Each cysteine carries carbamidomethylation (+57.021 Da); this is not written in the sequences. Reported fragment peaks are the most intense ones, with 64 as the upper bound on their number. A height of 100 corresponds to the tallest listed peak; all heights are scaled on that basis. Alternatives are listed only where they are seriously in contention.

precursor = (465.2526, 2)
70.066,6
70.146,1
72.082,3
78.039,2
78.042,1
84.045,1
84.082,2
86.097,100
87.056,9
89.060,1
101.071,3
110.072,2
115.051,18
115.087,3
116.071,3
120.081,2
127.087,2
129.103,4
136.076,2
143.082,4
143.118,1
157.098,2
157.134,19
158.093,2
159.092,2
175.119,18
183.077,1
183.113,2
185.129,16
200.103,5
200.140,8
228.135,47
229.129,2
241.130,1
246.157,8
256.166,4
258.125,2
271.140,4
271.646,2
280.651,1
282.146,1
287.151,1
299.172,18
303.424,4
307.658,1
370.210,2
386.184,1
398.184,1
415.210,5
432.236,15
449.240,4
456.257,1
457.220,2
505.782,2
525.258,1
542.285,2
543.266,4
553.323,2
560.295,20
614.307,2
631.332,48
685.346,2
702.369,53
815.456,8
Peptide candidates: {"[Carbamyl]-ALAAQWAR": "85%", "none of these": "15%"}
Molecular formula: C41H64N14O11
Monoisotopic mass: 928.4879 Da
Error: +3.0 ppm
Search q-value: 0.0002
From protein: D-alanine aminotransferase (dat, A0A0S4KTR3)
Position in protein: 269-276
Observed mass: 928.491 Da
Order taken from the database: none
Peak assignments:
* 86.097 = imm L/I
* 702.369 = y6
* 631.332 = y5
* 228.135 = b2
* 560.295 = y4
* 157.134 = int. LA-CO
* 299.172 = b3
* 115.051 = b1
* 175.119 = y1
* 185.129 = int. LA
* 432.236 = y3
* 87.056 = a1
* 200.140 = a2
* 246.157 = y2
* 815.456 = y7
* 415.210 = y3-NH3
* 200.103 = int. AQ
* 271.140 = int. AAQ
* 143.082 = int. AA
* 256.166 = int. LAA
* 543.266 = y4-NH3
* 115.087 = int. AA-CO
* 101.071 = imm Q
* 614.307 = y5-NH3
* 542.285 = y4-H2O
* 158.093 = y1-NH3
* 457.220 = int. AAQW
* 229.129 = y2-NH3
* 685.346 = y6-NH3
* 159.092 = imm W
* 370.210 = b4
* 258.125 = int. WA
* 84.045 = imm Q-NH3
* 386.184 = int. AQW
* 280.651 = y4(2+)
* 307.658 = y5-NH3(2+)

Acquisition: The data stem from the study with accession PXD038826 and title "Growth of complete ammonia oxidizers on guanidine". The sample was prepared from Candidatus Nitrospira inopinata. Proteomics of the comammox bacterium Nitrospira inopinata grown on guanidine or ammonium as sole substrate. The design compares protein expression between the two substrate treatments, with replicate cultures. The protease used was trypsin. The spectra come from Q Exactive HF, and fragmentation was by HCD.